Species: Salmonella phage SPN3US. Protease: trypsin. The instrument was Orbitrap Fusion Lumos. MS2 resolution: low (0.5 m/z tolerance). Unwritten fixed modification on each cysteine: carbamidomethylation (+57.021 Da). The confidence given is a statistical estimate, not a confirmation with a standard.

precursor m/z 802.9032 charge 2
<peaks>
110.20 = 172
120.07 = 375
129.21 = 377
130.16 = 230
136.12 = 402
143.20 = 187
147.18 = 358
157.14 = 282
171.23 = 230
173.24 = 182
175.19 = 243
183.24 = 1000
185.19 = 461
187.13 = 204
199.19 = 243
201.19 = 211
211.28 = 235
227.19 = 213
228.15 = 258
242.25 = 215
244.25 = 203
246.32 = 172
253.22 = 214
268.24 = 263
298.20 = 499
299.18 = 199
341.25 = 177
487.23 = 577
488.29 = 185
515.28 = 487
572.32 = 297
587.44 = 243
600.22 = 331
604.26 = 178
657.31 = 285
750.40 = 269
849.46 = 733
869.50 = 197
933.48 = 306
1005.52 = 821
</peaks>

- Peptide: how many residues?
  14 residues in total.

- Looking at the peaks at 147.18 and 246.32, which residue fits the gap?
  The gap is 99.14, which matches valine (V), residue mass 99.07.

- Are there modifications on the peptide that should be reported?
  Affirmative: cyclisation to pyroglutamate on the N-terminus.

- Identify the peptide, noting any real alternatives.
  [Gln->pyro-Glu]-QYDPIGVVNNEFVK
Confidence: confident, 99%

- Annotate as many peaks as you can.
    1005.52 y9+
  849.46 y7+
  487.23 b4+
  136.12 imm(Y)
  129.21 y1-H2O+
  120.07 imm(F)
  147.18 y1+
  600.22 b5+
  572.32 a5+
  657.31 b6+
  750.40 y6+
  228.15 y2-H2O+
  488.29 b4+ M+1
  246.32 y2+

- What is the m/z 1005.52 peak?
  m/z 1005.52 is due to y9+, that is, the last 9 residues (GVVNNEFVK), charge 1+.